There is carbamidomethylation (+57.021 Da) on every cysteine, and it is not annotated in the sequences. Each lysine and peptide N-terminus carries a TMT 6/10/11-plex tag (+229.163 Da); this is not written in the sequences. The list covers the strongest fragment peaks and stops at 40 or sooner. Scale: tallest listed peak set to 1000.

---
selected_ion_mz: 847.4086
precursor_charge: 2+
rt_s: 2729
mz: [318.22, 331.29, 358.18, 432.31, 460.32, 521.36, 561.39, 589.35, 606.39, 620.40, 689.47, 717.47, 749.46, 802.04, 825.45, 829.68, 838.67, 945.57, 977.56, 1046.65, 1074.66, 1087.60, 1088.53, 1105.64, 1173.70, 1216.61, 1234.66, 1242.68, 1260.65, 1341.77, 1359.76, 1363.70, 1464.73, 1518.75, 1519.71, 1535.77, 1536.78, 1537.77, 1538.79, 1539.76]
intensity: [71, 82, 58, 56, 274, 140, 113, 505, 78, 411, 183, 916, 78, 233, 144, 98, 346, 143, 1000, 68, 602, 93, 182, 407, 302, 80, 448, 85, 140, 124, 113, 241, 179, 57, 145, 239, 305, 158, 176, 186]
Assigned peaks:
- 521.36: y4
- 620.40: y5
- 749.46: y6
- 977.56: y8
- 1105.64: y9
- 1234.66: y10
- 1363.70: y11
- 331.29: b1
- 460.32: b2
- 589.35: b3
- 717.47: b4
- 945.57: b6
- 1074.66: b7
- 1173.70: b8
- 1260.65: b9
- 1359.76: b10
- 1519.71: b11
- 318.22: y2-17
- 1087.60: y9-18
- 1088.53: y9-17
- 1216.61: y10-18
- 1242.68: b9-18
- 1341.77: b10-18
- 561.39: a3
- 689.47: a4
- 1046.65: a7
- 838.67: prec-18^2+
Best match: TEEQPMEVSVCR (confidence 99%)
Intensity explained: 79%; Bond coverage: 10 of 11; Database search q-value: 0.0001; Organism: Homo sapiens; Order not shown by the fragments: P5-M6

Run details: The sample analysed here came from Homo sapiens. Recorded for this sample: run type: fraction series; strain: Jurkat; material: cells; health: T-cell acute lymphoblastic leukemia cell line; time: 4 hours; tmt channels: vehicle (DMSO) x3, ALV1 1 µM, ALV2 1 µM; fraction: 14. Digestion: trypsin. Spectra were recorded on Orbitrap Fusion Lumos using CID fragmentation. Low-resolution MS/MS; allow 0.5 m/z on fragment masses.